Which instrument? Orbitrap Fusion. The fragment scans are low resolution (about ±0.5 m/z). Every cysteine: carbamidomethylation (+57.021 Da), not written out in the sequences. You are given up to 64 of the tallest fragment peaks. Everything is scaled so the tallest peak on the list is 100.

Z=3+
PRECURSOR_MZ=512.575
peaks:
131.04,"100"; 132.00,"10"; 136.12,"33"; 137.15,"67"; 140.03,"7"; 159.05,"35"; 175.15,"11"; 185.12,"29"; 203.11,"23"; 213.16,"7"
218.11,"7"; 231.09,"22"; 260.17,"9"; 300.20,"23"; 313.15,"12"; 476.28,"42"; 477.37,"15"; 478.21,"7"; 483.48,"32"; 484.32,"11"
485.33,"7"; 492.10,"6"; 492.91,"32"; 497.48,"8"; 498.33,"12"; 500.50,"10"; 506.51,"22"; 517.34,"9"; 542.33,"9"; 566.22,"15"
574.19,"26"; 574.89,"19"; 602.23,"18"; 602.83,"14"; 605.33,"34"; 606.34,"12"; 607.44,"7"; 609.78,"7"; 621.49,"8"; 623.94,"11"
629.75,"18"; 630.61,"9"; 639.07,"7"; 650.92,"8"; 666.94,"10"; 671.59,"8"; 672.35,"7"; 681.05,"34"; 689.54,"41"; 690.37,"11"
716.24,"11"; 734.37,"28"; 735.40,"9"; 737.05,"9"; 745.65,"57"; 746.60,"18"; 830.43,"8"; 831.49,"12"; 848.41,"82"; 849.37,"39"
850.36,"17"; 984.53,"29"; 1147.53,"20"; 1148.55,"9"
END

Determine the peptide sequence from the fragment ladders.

The neutral mass is 1534.703 Da for the 3+ precursor at m/z 512.575.

y series, C-terminal residue first, counted from water plus a proton (19.018):
y ion 185.12: +166.10 = a gap, left open
y ion 313.15: +128.03 = K/Q
y ion 476.28: +163.13 = Y
y ion 605.33: +129.05 = E
y ion 734.37: +129.04 = E
y ion 848.41: +114.04 = N
y ion 984.53: +136.12 = a gap, left open
y ion 1147.53: +163.00 = Y
Step from the final y ion to the whole peptide (MH+): 388.18 = a gap, left open

The b ions, taken from the N-terminus, build up from a proton (1.007):
b2 159.05: +158.04 = a gap, perhaps A + S, or G + T
b3 260.17: +101.12 = T

From b 260.17, y 1147.53 and the neutral mass: 129.02 = E

Reading, N- to C-terminus: [158.04]TEY[136.12]NEEY(K/Q)[166.10] (unresolved stretches are given as masses).

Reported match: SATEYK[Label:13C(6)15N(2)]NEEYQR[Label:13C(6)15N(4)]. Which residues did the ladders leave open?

158.04: SA, 158.069 by calculation
136.12: K[Label:13C(6)15N(2)], 136.109 by calculation
166.10: R[Label:13C(6)15N(4)], 166.109 by calculation
The whole peptide comes to 1534.702 Da, against 1534.703 measured.

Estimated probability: 99%
Explained peaks:
185.12: y1
313.15: y2
476.28: y3
605.33: y4
734.37: y5
848.41: y6
984.53: y7
492.91: y7(2+)
1147.53: y8
574.19: y8(2+)
639.07: y9(2+)
689.54: y10(2+)
159.05: b2
260.17: b3
830.43: y6-H2O
131.04: a2
136.12: imm Y
477.37: y3 iso1
606.34: y4 iso1
735.40: y5 iso1
849.37: y6 iso1
1148.55: y8 iso1